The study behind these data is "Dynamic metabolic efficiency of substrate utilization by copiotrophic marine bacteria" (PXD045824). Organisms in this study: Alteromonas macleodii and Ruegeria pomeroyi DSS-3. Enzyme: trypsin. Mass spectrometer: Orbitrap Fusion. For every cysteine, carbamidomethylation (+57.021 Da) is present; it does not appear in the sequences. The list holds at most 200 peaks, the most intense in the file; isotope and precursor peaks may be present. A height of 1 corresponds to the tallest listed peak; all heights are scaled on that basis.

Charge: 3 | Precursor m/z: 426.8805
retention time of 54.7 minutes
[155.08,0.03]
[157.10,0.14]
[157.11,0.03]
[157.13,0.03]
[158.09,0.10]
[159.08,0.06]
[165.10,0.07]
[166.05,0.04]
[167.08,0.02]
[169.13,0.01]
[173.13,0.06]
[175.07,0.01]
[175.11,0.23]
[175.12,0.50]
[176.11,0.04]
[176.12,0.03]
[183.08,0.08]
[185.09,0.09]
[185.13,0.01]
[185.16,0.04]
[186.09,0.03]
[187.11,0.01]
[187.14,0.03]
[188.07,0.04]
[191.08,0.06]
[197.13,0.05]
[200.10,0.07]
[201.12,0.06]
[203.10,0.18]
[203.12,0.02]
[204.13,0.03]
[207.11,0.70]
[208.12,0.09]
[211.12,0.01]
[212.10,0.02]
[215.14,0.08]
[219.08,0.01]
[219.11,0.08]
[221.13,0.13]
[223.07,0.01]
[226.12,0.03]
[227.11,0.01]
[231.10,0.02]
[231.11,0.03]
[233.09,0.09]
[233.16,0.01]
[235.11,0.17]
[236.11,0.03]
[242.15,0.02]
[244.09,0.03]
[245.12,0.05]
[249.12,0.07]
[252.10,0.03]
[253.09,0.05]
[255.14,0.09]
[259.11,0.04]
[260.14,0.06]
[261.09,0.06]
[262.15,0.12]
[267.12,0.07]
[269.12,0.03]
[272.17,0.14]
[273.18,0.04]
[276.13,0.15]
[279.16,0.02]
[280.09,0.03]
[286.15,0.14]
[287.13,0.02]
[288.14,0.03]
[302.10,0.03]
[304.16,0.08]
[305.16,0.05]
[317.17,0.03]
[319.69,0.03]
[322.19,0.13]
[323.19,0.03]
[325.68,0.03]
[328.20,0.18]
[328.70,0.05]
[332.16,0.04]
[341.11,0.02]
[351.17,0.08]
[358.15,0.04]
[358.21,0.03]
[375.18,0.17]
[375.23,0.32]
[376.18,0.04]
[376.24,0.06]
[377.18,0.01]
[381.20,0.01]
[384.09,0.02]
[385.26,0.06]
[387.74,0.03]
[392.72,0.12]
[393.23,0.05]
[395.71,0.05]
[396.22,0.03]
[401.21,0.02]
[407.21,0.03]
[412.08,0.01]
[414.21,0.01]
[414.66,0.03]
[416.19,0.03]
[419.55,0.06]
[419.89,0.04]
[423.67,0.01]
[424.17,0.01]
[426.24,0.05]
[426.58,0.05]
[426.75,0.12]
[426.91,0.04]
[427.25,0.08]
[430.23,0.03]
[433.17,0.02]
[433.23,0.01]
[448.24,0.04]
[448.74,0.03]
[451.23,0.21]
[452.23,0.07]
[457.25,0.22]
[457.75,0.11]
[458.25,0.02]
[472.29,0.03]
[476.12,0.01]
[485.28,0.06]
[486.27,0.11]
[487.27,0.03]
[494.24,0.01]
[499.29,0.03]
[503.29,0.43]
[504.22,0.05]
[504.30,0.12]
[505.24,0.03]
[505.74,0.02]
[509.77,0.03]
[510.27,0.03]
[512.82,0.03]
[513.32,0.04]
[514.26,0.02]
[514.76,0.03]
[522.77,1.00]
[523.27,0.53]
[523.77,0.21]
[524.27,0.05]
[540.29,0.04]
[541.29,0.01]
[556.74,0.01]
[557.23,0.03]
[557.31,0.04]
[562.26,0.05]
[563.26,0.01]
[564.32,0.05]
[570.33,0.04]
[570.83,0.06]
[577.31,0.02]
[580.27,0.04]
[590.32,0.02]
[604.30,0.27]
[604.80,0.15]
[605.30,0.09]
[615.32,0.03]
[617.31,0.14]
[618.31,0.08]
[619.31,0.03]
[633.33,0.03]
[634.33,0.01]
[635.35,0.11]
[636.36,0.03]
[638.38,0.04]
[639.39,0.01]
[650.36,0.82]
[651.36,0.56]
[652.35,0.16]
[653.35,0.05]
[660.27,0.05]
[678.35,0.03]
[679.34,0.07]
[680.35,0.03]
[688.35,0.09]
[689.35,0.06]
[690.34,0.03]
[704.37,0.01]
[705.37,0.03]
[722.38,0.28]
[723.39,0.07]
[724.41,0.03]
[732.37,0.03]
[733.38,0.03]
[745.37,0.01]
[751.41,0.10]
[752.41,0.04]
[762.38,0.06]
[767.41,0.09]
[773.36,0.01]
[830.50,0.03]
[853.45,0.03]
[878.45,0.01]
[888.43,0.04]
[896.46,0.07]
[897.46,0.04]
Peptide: AYMEENRLPR
Match confidence: confident
PTMs: none
Calculated mass: 1277.6187 Da
Mass error: +0.8 ppm
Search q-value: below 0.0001
Source protein: Adenosine 5'-phosphosulfate reductase (cysH, Q5LQ61)
Protein positions: 189-198
Measured neutral mass: 1277.620 Da
Order taken from the database: N6-R7
Assignments: 157.11 y1-H2O; 158.09 y1-NH3; 175.12 y1; 176.12 y1 13C; 207.11 a2; 208.12 a2 13C; 235.11 b2; 236.11 b2 13C; 255.14 y2-NH3; 272.17 y2; 273.18 y2 13C; 319.69 y5-NH3++; 328.20 y5++; 328.70 y5++ 13C; 385.26 y3; 392.72 y6++; 393.23 y6++ 13C; 448.24 y7-H2O++; 448.74 y7-H2O++ 13C; 457.25 y7++; 457.75 y7++ 13C; 458.25 y7++ 13C2; 514.26 y8-NH3++; 514.76 y8-NH3++ 13C; 522.77 y8++; 523.27 y8++ 13C; 523.77 y8++ 13C2; 524.27 y8++ 13C3; 604.30 y9++; 604.80 y9++ 13C; 605.30 y9++ 13C2; 767.41 y6-NH3; 896.46 y7-NH3; 897.46 y7-NH3 13C